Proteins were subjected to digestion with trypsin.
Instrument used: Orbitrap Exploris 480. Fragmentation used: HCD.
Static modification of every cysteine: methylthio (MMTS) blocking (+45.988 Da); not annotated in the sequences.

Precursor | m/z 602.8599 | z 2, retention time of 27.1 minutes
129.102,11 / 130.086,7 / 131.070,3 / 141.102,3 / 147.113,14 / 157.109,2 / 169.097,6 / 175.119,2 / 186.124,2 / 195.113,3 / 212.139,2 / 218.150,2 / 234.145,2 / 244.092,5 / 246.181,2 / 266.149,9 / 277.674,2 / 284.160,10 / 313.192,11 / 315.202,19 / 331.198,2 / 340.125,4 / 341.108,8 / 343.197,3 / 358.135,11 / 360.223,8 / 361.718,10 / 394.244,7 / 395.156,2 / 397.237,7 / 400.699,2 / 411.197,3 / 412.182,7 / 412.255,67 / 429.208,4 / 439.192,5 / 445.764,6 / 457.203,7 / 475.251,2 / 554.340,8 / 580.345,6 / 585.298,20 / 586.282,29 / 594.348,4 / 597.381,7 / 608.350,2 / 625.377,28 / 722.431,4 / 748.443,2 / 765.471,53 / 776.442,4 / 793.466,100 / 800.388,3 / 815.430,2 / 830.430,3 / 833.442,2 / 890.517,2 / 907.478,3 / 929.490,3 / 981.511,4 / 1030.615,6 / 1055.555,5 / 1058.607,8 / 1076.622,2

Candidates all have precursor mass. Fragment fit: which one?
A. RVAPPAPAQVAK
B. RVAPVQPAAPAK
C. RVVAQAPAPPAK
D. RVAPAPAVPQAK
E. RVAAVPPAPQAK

Final answer: C, RVVAQAPAPPAK. Matched b and y ions per candidate: 3 for A, 8 for B, 15 for C, 3 for D and 3 for E.

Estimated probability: 99%
Fragment matches:
147.113 → y1 +K
218.150 → y2 +A
315.202 → y3 +P
412.255 → y4 +P
580.345 → y6 +PA
554.340 → b5
625.377 → b6 +A
313.192 → b6++
722.431 → b7 +P
361.718 → b7++
793.466 → b8 +A
397.237 → b8++
890.517 → b9 +P
445.764 → b9++
1058.607 → b11 +PA
129.102 → y1-H2O
130.086 → y1-NH3
394.244 → y4-H2O
833.442 → y9-NH3
608.350 → b6-NH3
776.442 → b8-NH3
597.381 → a6
765.471 → a8
1030.615 → a11
594.348 → precursor-NH3++
141.102 → int(AP-CO)
169.097 → int(AP)
195.113 → int(PP)
266.149 → int(PAP)